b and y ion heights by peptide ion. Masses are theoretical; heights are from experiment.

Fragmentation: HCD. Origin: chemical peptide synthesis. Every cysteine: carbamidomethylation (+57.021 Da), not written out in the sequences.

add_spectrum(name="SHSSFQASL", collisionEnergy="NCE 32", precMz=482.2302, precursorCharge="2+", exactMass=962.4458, peakList=[
    (110.07,60,"immonium H"),
    (132.10,759,"y1"),
    (219.13,999,"y2"),
    (225.10,639,"b2"),
    (273.62,30,"b5++"),
    (290.17,50,"y3"),
    (312.13,250,"b3"),
    (337.65,190,"b6++"),
    (373.17,70,"b7++"),
    (399.16,230,"b4"),
    (546.23,529,"b5"),
    (674.29,799,"b6"),
    (745.33,470,"b7"),
    (832.36,90,"b8")
])

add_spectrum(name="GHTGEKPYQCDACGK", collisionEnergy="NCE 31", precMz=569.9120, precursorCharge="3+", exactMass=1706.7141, peakList=[
    (147.11,60,"y1"),
    (195.09,999,"b2"),
    (204.13,170,"y2"),
    (296.14,170,"b3"),
    (353.16,10,"b4"),
    (355.63,10,"y6++"),
    (364.16,120,"y3"),
    (435.20,190,"y4"),
    (435.71,30,"b8++"),
    (482.20,60,"b5"),
    (499.74,20,"b9++"),
    (549.72,180,"y9++"),
    (550.23,170,"y5"),
    (579.75,20,"b10++"),
    (610.29,30,"b6"),
    (613.77,150,"y10++"),
    (637.27,50,"b11++"),
    (672.79,40,"b12++"),
    (678.29,20,"y11++"),
    (706.80,380,"y12++"),
    (710.26,270,"y6"),
    (752.80,10,"b13++"),
    (757.32,899,"y13++"),
    (781.31,20,"b14++"),
    (838.32,130,"y7"),
    (870.41,10,"b8"),
    (1001.38,90,"y8"),
    (1098.43,470,"y9"),
    (1226.53,10,"y10")
])

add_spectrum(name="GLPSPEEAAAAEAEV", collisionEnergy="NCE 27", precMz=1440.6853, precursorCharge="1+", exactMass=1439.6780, peakList=[
    (710.34,200,"b7"),
    (781.37,529,"b8"),
    (852.41,589,"b9"),
    (923.45,649,"b10"),
    (994.48,659,"b11"),
    (1086.49,639,"y11"),
    (1123.53,619,"b12"),
    (1194.56,480,"b13"),
    (1270.58,999,"y13"),
    (1323.61,480,"b14")
])

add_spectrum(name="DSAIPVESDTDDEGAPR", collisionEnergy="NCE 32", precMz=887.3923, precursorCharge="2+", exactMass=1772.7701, peakList=[
    (175.12,20,"y1"),
    (203.07,50,"b2"),
    (272.17,80,"y2"),
    (274.10,430,"b3"),
    (343.21,10,"y3"),
    (387.19,60,"b4"),
    (400.23,80,"y4"),
    (529.27,150,"y5"),
    (644.30,100,"y6"),
    (694.30,300,"y13++"),
    (750.84,20,"y14++"),
    (759.33,30,"y7"),
    (860.37,130,"y8"),
    (975.40,60,"y9"),
    (1062.43,220,"y10"),
    (1191.48,260,"y11"),
    (1290.54,80,"y12"),
    (1387.60,999,"y13")
])

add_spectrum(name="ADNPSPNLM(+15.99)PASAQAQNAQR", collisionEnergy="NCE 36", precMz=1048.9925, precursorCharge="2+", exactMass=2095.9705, peakList=[
    (175.12,80,"y1"),
    (187.07,40,"b2"),
    (301.11,110,"b3"),
    (303.18,40,"y2"),
    (374.21,50,"y3"),
    (398.17,20,"b4"),
    (485.20,20,"b5"),
    (488.26,70,"y4"),
    (616.32,50,"y5"),
    (687.35,90,"y6"),
    (806.90,20,"y15++"),
    (815.41,80,"y7"),
    (886.45,100,"y8"),
    (973.48,130,"y9"),
    (1044.52,60,"y10"),
    (1141.57,999,"y11"),
    (1288.61,60,"y12"),
    (1401.69,10,"y13"),
    (1515.73,10,"y14"),
    (1612.79,20,"y15")
])

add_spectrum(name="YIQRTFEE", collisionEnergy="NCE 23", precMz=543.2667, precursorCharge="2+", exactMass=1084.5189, peakList=[
    (148.06,240,"y1"),
    (277.10,80,"y2"),
    (277.15,450,"b2"),
    (461.74,100,"y7++"),
    (469.74,200,"b7++"),
    (561.31,60,"b4"),
    (681.32,150,"y5"),
    (809.38,999,"y6"),
    (938.47,230,"b7")
])

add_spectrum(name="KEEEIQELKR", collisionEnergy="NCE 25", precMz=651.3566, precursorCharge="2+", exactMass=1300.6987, peakList=[
    (175.12,519,"y1"),
    (258.14,110,"b2"),
    (387.19,160,"b3"),
    (416.30,120,"y3"),
    (516.23,90,"b4"),
    (522.79,190,"y8++"),
    (545.34,110,"y4"),
    (587.31,999,"y9++"),
    (629.31,200,"b5"),
    (673.40,430,"y5"),
    (786.48,280,"y6"),
    (915.53,170,"y7"),
    (1044.57,529,"y8"),
    (1127.59,340,"b9"),
    (1173.61,460,"y9")
])

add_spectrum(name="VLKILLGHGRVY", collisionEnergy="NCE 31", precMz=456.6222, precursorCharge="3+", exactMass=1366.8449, peakList=[
    (182.08,60,"y1"),
    (213.16,140,"b2"),
    (281.15,10,"y2"),
    (316.17,240,"y5++"),
    (341.25,20,"b3"),
    (344.68,150,"y6++"),
    (401.22,170,"y7++"),
    (437.25,10,"y3"),
    (454.34,50,"b4"),
    (457.76,300,"y8++"),
    (494.27,250,"y4"),
    (514.31,460,"y9++"),
    (544.36,20,"b10++"),
    (567.42,30,"b5"),
    (578.35,999,"y10++"),
    (631.33,140,"y5"),
    (634.90,330,"y11++"),
    (688.35,430,"y6"),
    (737.53,10,"b7"),
    (801.44,250,"y7"),
    (914.52,220,"y8"),
    (1027.60,90,"y9")
])

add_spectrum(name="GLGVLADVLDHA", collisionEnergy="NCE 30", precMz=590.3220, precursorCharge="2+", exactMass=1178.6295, peakList=[
    (171.11,200,"b2"),
    (227.11,240,"y2"),
    (228.13,529,"b3"),
    (327.20,320,"b4"),
    (342.14,170,"y3"),
    (427.22,40,"y8++"),
    (440.29,70,"b5"),
    (455.22,140,"y4"),
    (476.76,10,"y9++"),
    (511.32,30,"b6"),
    (554.29,150,"y5"),
    (669.32,310,"y6"),
    (740.36,699,"y7"),
    (853.44,999,"y8"),
    (952.51,60,"y9"),
    (953.53,20,"b10"),
    (1009.53,330,"y10")
])

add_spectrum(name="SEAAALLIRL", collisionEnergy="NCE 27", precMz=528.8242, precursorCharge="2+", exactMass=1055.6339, peakList=[
    (132.10,20,"y1"),
    (217.08,809,"b2"),
    (288.12,589,"b3"),
    (288.20,150,"y2"),
    (359.16,250,"b4"),
    (401.29,260,"y3"),
    (420.79,10,"y8++"),
    (430.19,170,"b5"),
    (463.28,70,"b9++"),
    (514.37,500,"y4"),
    (543.28,90,"b6"),
    (627.46,619,"y5"),
    (656.36,60,"b7"),
    (698.49,759,"y6"),
    (769.53,569,"y7"),
    (840.57,999,"y8"),
    (925.55,10,"b9")
])